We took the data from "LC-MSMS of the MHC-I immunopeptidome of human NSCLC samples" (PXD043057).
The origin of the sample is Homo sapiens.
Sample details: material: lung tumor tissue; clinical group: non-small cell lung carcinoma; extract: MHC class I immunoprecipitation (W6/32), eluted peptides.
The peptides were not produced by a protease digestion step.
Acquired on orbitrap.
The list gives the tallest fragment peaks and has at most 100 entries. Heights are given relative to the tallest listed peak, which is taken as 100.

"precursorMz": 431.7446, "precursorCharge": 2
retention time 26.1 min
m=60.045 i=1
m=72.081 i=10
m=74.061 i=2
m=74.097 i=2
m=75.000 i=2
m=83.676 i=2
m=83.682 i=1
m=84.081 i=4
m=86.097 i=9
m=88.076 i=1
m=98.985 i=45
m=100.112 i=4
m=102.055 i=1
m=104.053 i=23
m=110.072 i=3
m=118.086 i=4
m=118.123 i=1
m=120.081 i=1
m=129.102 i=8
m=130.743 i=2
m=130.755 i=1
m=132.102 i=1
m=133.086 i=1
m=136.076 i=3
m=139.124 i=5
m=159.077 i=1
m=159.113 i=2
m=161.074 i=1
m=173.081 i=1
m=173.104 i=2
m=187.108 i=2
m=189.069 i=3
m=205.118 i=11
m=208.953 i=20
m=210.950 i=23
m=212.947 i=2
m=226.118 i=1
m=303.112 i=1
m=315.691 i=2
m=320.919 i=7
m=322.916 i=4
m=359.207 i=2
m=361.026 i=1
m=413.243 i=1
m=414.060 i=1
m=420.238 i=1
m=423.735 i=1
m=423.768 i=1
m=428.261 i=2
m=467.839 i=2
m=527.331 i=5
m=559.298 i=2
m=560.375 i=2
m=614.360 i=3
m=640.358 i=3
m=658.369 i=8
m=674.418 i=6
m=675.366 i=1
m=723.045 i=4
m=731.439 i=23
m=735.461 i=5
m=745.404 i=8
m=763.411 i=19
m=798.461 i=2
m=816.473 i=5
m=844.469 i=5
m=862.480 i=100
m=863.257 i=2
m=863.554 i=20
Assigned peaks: 60.045 (immonium S); 72.081 (immonium V); 84.081 (immonium K-NH3); 104.053 (immonium M); 118.086 (y1); 161.074 (a2); 187.108 (y2-H2O); 189.069 (b2); 205.118 (y2); 303.112 (b3); 428.261 (int(GNKK)); 559.298 (b5); 560.375 (y5); 640.358 (b6-H2O); 658.369 (b6); 674.418 (y6); 731.439 (y7); 745.404 (b7); 862.480 (p)
Candidate: MGNKKVSV, 0.99
Mods: none | Formula: C36H67N11O11S | Calculated monoisotopic mass: 861.4742 Da | Explained intensity: 47% | Bond coverage: 6 of 7 | Observed mass: 861.475 Da | Order not fixed by the main ion series: none